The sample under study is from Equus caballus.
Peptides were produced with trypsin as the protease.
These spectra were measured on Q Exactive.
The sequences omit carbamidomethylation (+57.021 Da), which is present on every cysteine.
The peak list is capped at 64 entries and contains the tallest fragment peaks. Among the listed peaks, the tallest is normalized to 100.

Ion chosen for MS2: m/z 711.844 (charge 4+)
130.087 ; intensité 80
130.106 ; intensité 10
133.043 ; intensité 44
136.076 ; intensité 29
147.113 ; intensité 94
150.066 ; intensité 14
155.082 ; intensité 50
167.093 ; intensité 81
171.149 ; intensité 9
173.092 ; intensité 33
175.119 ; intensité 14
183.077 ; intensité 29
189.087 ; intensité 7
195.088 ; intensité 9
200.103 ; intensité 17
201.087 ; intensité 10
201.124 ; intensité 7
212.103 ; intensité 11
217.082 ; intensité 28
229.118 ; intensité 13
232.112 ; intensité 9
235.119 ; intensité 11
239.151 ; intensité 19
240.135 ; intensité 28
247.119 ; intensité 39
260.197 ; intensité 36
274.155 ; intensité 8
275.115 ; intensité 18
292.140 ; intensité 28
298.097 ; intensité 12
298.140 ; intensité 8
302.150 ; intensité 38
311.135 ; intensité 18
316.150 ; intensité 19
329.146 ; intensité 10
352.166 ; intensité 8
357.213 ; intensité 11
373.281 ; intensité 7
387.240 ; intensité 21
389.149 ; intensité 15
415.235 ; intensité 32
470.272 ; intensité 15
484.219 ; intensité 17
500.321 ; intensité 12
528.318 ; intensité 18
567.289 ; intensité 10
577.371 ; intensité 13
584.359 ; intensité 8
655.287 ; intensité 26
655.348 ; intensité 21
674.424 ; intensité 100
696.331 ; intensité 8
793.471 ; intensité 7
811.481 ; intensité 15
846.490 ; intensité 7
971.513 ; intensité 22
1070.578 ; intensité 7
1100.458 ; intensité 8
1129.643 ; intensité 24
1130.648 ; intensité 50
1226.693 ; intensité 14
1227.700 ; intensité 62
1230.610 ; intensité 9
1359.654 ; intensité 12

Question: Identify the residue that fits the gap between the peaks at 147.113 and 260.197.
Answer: Subtraction gives 113.084, which matches the residue mass of leucine or isoleucine (L/I) (113.084).

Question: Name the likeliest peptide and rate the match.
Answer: EAQKQEYGHSEVVECVCHPGFLLK
How sure: very high, 99%

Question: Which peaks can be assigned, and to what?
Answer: 130.087 y1-NH3; 133.043 immonium C(cam); 136.076 immonium Y; 147.113 y1; 173.092 a2; 183.077 b2-H2O; 201.087 b2; 260.197 y2; 292.140 internal-HPG; 298.140 internal-SEV-H2O; 302.150 internal-PGF; 311.135 b3-H2O; 316.150 internal-SEV; 329.146 b3; 373.281 y3; 389.149 internal-VEC; 415.235 internal-PGFL; 528.318 internal-PGFLL; 567.289 b5-H2O; 577.371 y5; 674.424 y6; 696.331 b6-H2O; 811.481 y7; 971.513 y8; 1070.578 y9; 1230.610 y10; 1359.654 y11

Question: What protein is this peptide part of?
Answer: Complement factor H (CFH, F7E3H8), residues 651 to 674.

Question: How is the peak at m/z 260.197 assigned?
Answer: The identity of the m/z 260.197 peak is y2: the last 2 residues (LK), charge 1+.

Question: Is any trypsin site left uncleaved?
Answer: The chain stayed uncut after K4, which makes 1.